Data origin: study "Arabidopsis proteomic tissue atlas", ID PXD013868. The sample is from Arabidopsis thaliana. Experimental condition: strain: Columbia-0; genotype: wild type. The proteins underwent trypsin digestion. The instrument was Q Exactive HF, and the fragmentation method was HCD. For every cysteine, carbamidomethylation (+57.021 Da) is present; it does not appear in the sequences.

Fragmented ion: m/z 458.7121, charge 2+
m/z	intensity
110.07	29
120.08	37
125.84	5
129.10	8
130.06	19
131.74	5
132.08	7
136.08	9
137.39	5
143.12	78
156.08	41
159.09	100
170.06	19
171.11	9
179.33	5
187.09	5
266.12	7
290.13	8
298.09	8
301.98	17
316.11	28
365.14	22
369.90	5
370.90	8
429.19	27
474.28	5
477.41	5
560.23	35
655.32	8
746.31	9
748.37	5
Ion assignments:
| m/z | ion |
|---|---|
| 156.08 | y1 +H |
| 316.11 | y2 +C |
| 429.19 | y3 +L |
| 560.23 | y4 +M |
| 746.31 | y5 +W |
| 171.11 | b2 +GL |
| 298.09 | y2-H2O |
| 143.12 | a2 |
| 110.07 | immonium H |
| 159.09 | immonium W |
Best candidate: GLWMLCH (99%)
Molecular formula: C41H61N11O9S2
Calculated monoisotopic mass: 915.4095 Da
Explained intensity: 63%
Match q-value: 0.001
Precursor neutral mass: 915.410 Da
Cleavage: one end was not made by the enzyme